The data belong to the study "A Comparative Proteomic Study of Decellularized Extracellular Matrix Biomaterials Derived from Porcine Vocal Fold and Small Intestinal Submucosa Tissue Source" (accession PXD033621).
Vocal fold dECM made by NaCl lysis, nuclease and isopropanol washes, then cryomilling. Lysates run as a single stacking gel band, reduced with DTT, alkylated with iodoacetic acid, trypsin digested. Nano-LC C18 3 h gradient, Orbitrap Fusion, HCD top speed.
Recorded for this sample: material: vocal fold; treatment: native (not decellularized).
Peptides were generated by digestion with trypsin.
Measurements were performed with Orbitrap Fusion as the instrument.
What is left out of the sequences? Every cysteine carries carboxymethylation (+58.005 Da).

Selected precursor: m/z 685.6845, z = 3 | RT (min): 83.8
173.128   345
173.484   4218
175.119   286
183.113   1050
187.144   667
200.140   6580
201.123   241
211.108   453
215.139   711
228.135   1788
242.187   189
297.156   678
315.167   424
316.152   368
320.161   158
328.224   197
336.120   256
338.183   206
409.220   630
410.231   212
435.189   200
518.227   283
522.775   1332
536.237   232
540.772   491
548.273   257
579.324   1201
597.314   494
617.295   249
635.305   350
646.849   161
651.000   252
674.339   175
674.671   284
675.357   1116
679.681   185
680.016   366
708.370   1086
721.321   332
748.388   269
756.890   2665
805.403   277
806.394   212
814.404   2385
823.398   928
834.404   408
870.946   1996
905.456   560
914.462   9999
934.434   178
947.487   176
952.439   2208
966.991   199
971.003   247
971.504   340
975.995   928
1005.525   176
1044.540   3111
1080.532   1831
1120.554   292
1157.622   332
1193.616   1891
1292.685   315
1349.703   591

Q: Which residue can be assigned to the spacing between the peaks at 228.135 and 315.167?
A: Peak-to-peak difference 87.032; matches serine (S), residue mass 87.032.

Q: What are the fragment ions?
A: y1 175.119, y2 338.183, y3 409.220, y5 579.324, y6 708.370, y7 823.398, y8 952.439, y9 1080.532, y9++ 540.772, y10 1193.616, y10++ 597.314, y11 1292.685, y11++ 646.849, y12 1349.703, y12++ 675.357, y13++ 756.890, y14++ 814.404, y15++ 870.946, y16++ 914.462, y17++ 971.003, b2 228.135, b3 315.167, b12++ 674.339, y8-H2O 934.434, y14-H2O++ 805.403, y16-H2O++ 905.456, b2-NH3 211.108, b3-H2O 297.156, a2 200.140, precursor-H2O+++ 679.681, precursor-NH3+++ 680.016, internal LS-CO 173.128, internal LS-H2O 183.113, internal LS 201.123, internal LK 242.187, internal SLD 316.152, internal YGV 320.161, internal DYG 336.120, internal DYGV 435.189, y17++ 13C 971.504

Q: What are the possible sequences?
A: NLSLDYGVLKEDEGIAYR (0.99)
Likely also present: TIIPLISQCTPK, 2+, precursor 686.38. Ions: b2 215.139, b3 328.224, y6 721.321, y7 834.404, y8 947.487, y9 1044.540, y10 1157.622